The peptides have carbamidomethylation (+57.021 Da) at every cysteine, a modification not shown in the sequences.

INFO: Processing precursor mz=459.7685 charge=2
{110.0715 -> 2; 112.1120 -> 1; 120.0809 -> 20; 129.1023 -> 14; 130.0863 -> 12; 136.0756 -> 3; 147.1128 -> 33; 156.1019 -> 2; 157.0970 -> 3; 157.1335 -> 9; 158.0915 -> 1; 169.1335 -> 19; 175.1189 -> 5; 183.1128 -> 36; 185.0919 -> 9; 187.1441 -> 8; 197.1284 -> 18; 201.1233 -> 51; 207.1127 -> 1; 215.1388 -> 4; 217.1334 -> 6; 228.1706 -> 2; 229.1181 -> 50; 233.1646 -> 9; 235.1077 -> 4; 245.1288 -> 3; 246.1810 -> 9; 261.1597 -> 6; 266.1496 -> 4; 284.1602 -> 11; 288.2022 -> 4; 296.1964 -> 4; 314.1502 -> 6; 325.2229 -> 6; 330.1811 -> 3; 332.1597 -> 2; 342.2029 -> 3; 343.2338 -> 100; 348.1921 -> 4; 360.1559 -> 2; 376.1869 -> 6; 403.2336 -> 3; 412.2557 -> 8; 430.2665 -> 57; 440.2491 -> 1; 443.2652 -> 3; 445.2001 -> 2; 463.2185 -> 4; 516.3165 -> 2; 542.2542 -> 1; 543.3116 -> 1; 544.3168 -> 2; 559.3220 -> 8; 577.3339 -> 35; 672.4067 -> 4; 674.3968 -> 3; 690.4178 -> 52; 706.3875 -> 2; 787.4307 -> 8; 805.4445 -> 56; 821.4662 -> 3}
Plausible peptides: {"LDLFSPVK": "99%"}
Modified residues: none | Monoisotopic mass: 917.5222 Da | Share of listed intensity explained: 85% | Bonds covered: 7 of 7 | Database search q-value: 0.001 | Observed mass: 917.522 Da
Peak assignments:
* 147.1128 = y1
* 246.1810 = y2
* 343.2338 = y3
* 430.2665 = y4
* 577.3339 = y5
* 690.4178 = y6
* 805.4445 = y7
* 229.1181 = b2
* 342.2029 = b3
* 129.1023 = y1-18
* 130.0863 = y1-17
* 228.1706 = y2-18
* 325.2229 = y3-18
* 412.2557 = y4-18
* 559.3220 = y5-18
* 672.4067 = y6-18
* 787.4307 = y7-18
* 201.1233 = a2
* 157.0970 = int(SP-28)
* 169.1335 = int(PV-28)
* 185.0919 = int(SP)
* 197.1284 = int(PV)
* 207.1127 = int(FS-28)
* 233.1646 = int(LF-28)
* 235.1077 = int(FS)
* 261.1597 = int(LF)
* 266.1496 = int(SPV-18)
* 284.1602 = int(SPV)
* 314.1502 = int(FSP-18)
* 330.1811 = int(LFS-18)
* 332.1597 = int(FSP)
* 348.1921 = int(LFS)
* 376.1869 = int(DLF)
* 463.2185 = int(DLFS)
* 120.0809 = imm. F

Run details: Species in the dataset: Spodoptera frugiperda and Trichoplusia ni. Sample details: strain: Sf21; material: cells; extract: tryptic peptides, high pH reversed-phase prefractionated; method: MaxQuant Andromeda peak list, HCD FTMS. The peptides result from digestion with trypsin. Fragment peaks have been charge-reduced to 1+ wherever their charge could be determined.